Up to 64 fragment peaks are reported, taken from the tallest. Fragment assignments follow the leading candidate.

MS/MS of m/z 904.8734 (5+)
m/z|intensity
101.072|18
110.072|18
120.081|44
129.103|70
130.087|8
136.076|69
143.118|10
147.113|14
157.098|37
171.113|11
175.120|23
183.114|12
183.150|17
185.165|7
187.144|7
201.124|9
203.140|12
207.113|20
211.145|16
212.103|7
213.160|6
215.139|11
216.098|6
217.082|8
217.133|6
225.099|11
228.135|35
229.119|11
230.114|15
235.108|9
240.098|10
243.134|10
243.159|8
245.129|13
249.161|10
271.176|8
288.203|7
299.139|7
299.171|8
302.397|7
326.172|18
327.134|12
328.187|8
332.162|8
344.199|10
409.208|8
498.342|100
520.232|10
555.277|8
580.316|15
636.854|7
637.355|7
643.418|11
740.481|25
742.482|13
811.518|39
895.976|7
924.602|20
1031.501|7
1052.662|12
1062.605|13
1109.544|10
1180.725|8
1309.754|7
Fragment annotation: 175.120: y1 +R; 288.203: y2 +L; 498.342: y4 +PL; 740.481: y5 +K(gg); 811.518: y6 +A; 271.176: y6+++; 924.602: y7 +L; 1052.662: y8 +Q; 1180.725: y9 +Q; 1309.754: y10 +E; 157.098: b2 +GV; 228.135: b3 +A; 299.171: b4 +A; 1109.544: b19++; 129.103: a2; 143.118: internal VA-CO; 171.113: internal VA; 183.114: internal SL-H2O; 183.150: internal PL-CO; 185.165: internal VL-CO; 201.124: internal SL; 207.113: internal AY-CO; 211.145: internal PL; 212.103: internal TQ-H2O; 213.160: internal VL; 215.139: internal LE-CO; 217.082: internal SE; 225.099: internal HS; 229.119: internal ID; 230.114: internal TQ; 235.108: internal AY; 243.134: internal LE; 299.139: internal YY-CO; 326.172: internal DPL; 327.134: internal YY; 555.277: internal PIDTQ; 101.072: imm. Q; 110.072: imm. H; 120.081: imm. F; 136.076: imm. Y
Best hit: GVAAYM(ox)K(gg)SEDPLFVLEHSLPIDTQYYLEQQLAK(gg)PLLR (35%)
Observed mass: 4519.331 Da

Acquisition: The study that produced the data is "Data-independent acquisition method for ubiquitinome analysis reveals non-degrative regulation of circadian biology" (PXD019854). Sample from Homo sapiens. Sample details: strain: U2OS; material: cells; treatment: MG132 (proteasome inhibitor); dose: 10 µM; time: 4 h; medium: DMEM with 10% fetal bovine serum; extract: diGly (K-ε-GG) antibody enrichment; fraction: pool P1. Peptides were produced with trypsin as the protease. Data were collected with HCD fragmentation on Q Exactive.